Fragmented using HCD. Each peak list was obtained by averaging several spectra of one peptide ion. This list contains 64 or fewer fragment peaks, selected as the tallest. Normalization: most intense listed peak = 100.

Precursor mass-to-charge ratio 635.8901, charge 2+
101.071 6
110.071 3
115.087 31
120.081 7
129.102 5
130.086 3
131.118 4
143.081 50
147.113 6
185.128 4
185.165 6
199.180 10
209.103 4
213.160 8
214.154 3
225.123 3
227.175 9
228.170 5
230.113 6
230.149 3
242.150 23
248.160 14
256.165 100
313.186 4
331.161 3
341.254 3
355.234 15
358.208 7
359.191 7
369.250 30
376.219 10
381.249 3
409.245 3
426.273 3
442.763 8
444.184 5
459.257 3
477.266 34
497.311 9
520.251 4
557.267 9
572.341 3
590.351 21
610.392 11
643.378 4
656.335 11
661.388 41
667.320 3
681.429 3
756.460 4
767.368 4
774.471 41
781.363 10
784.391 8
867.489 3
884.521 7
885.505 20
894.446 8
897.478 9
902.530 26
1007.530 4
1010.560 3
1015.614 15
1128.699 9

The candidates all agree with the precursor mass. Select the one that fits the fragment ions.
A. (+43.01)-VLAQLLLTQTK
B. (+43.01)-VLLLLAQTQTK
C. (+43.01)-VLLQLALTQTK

C ((+43.01)-VLLQLALTQTK). Matched b and y ions per candidate: 10 for A, 10 for B and 16 for C.

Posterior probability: 99%
Annotation: 101.071 (imm. Q); 115.087 (a1); 129.102 (y1-H2O); 130.086 (y1-NH3); 143.081 (b1); 147.113 (y1); 185.128 (int LA); 199.180 (int LL-CO); 214.154 (int LQ-CO); 227.175 (int LL); 228.170 (a2); 230.113 (int TQ); 230.149 (y2-H2O); 242.150 (int LQ); 248.160 (y2); 256.165 (b2); 313.186 (int QLA); 331.161 (int TQT); 341.254 (a3); 355.234 (int LLQ); 358.208 (y3-H2O); 359.191 (y3-NH3); 369.250 (b3); 376.219 (y3); 426.273 (int LQLA); 442.763 (y8-H2O^2); 459.257 (y4-H2O); 477.266 (y4); 497.311 (b4); 572.341 (y5-H2O); 590.351 (y5); 610.392 (b5); 643.378 (y6-H2O); 661.388 (y6); 681.429 (b6); 756.460 (y7-H2O); 774.471 (y7); 884.521 (y8-H2O); 885.505 (y8-NH3); 902.530 (y8); 1015.614 (y9); 1128.699 (y10)